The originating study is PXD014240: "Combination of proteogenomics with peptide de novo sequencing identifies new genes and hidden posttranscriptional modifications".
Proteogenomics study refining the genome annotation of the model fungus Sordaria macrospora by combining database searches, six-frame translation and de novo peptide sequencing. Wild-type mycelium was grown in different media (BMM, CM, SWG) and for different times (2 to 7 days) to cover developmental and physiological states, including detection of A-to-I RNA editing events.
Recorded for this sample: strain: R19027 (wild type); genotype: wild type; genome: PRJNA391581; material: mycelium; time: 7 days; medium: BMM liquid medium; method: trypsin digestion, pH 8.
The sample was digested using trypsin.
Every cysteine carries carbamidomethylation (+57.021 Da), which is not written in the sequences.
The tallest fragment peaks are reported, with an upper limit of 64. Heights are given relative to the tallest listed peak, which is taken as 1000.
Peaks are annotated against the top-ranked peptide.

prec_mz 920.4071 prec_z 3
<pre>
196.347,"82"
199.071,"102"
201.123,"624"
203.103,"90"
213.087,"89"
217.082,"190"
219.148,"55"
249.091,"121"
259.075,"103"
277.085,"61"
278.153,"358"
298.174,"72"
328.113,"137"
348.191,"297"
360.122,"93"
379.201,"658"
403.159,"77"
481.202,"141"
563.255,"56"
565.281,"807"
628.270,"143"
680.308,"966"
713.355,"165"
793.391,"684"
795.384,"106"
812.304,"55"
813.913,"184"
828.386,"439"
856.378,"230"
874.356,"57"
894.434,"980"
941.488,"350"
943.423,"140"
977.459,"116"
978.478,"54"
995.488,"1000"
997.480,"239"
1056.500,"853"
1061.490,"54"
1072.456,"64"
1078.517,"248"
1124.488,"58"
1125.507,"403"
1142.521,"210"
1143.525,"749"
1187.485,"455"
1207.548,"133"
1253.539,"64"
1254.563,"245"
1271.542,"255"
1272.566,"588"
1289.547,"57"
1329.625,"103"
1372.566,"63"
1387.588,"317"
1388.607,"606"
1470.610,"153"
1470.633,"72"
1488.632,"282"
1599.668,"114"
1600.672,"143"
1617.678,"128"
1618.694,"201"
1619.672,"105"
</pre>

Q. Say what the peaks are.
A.
- 278.15: y2
- 379.20: y3
- 565.28: y4
- 680.31: y5
- 793.39: y6
- 894.43: y7
- 995.49: y8
- 1142.52: y9
- 1271.54: y10
- 201.12: b2
- 348.19: b3
- 713.36: b6
- 828.39: b7
- 941.49: b8
- 1056.50: b9
- 1143.53: b10
- 1272.57: b11
- 1387.59: b12
- 1488.63: b13
- 1617.68: b14
- 977.46: y8-H2O
- 978.48: y8-NH3
- 1078.52: y9-CH4SO
- 1253.54: y10-H2O
- 1470.61: y12-NH3
- 1125.51: b10-H2O
- 563.26: b10-H2O++
- 1254.56: b11-H2O
- 1470.63: b13-H2O
- 1599.67: b14-H2O
- 199.07: int. SE-H2O
- 203.10: int. TT
- 217.08: int. SE
- 249.09: int. M[Oxidation]T
- 259.08: int. EM[Oxidation]-H2O
- 277.09: int. EM[Oxidation]
- 403.16: int. DWT
- 481.20: int. VEHD
- 1600.67: b14-H2O isotope
- 1618.69: b14 isotope

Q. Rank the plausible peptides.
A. TVFVEHDLDSEDTEM[Oxidation]TTIDWTMK
Probability: 99%
Not ruled out: none

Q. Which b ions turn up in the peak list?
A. b2, b3, b6, b7, b8, b9, b10, b11, b12, b13 and b14.